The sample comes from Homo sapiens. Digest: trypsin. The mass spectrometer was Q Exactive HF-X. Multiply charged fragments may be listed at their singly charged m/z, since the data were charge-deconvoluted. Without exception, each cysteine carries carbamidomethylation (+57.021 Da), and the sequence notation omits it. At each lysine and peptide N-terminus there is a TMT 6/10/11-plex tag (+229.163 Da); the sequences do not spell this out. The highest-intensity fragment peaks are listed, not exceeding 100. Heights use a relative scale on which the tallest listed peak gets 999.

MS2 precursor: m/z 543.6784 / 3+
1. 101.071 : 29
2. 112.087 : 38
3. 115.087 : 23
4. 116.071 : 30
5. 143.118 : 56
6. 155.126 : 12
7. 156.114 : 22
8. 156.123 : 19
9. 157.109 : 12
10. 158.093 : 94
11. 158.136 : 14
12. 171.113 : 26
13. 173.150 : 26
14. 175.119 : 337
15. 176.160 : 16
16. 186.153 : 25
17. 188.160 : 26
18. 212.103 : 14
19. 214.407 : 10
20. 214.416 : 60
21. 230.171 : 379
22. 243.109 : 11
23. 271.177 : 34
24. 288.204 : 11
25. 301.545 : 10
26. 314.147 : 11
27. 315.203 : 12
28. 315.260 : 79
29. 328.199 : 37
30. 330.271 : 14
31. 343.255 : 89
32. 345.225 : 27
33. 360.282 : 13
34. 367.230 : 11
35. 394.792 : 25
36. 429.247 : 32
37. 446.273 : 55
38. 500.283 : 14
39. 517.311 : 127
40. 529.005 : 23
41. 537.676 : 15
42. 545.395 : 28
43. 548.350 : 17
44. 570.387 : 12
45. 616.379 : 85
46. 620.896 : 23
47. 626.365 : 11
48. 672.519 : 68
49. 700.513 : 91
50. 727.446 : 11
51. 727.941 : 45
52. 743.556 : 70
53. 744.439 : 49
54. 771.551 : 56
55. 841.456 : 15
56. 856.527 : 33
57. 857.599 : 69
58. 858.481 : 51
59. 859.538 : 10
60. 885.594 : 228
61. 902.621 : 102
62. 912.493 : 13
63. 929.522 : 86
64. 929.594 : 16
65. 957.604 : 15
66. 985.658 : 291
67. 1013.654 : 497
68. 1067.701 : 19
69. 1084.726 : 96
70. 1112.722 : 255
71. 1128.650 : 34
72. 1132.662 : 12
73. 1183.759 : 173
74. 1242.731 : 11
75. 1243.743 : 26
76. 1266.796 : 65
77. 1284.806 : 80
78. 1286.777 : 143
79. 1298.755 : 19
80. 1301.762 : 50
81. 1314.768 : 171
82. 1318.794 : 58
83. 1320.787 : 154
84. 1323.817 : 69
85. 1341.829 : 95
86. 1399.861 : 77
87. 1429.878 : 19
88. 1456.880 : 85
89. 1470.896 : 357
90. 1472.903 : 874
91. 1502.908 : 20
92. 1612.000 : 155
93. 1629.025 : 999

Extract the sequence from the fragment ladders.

With a charge of 3+, the precursor at m/z 543.6784 amounts to 1628.013 Da as a neutral molecule.

y-ion series, C-terminus onward, starting at 19.018 (water plus a proton):
y1 175.119: +156.101 = R
y2 288.204: +113.085 = L/I
y3 345.225: +57.021 = G
y4 446.273: +101.048 = T
y5 517.311: +71.038 = A
y6 616.379: +99.068 = V
y7 744.439: +128.060 = Q
y8 858.481: +114.042 = N
y9 929.522: +71.041 = A
y10 1286.777: +357.255 = K(+229.16)
From the final y ion to the full peptide (MH+): 342.24 = L/I with the terminal +229.16

b series read N-terminus first; origin at a proton (1.007):
b1 343.255: +342.248 = L/I with the terminal +229.16
b2 700.513: +357.258 = K(+229.16)
b3 771.551: +71.038 = A
b4 885.594: +114.043 = N
b5 1013.654: +128.060 = Q
b6 1112.722: +99.068 = V
b7 1183.759: +71.037 = A
b8 1284.806: +101.047 = T
b9 1341.829: +57.023 = G
MH+ minus water minus the last b ion: 269.18 = possibly L/I + R (order not shown)

For the matched peptide, LKANQVATGIR, the calculated mass is 1628.014 Da. Caveat: nothing in these steps tells L from I.

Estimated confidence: near certain, 99%
Identified fragments: 1629.025 precursor, 1013.654 b5, 230.171 tag ion, 175.119 y1, 985.658 a5, 1112.722 b6, 885.594 b4, 1183.759 b7, 1286.777 y10, 517.311 y5, 1084.726 a6, 1341.829 b9, 158.093 y1-NH3, 700.513 b2, 343.255 b1, 929.522 y9, 616.379 y6, 1284.806 b8, 315.260 a1, 743.556 a3, 857.599 a4, 1323.817 b9-H2O, 672.519 a2, 1266.796 b8-H2O, 771.551 b3, 446.273 y4, 858.481 y8, 744.439 y7, 112.087 immonium R-NH3, 328.199 y3-NH3, 271.177 y2-NH3, 429.247 y4-NH3, 101.071 immonium Q, 345.225 y3, 548.350 b6-NH3++, 841.456 y8-NH3, 537.676 precursor-H2O+++, 500.283 y5-NH3, 912.493 y9-NH3, 157.109 y1-H2O, 288.204 y2, 314.147 internal ANQ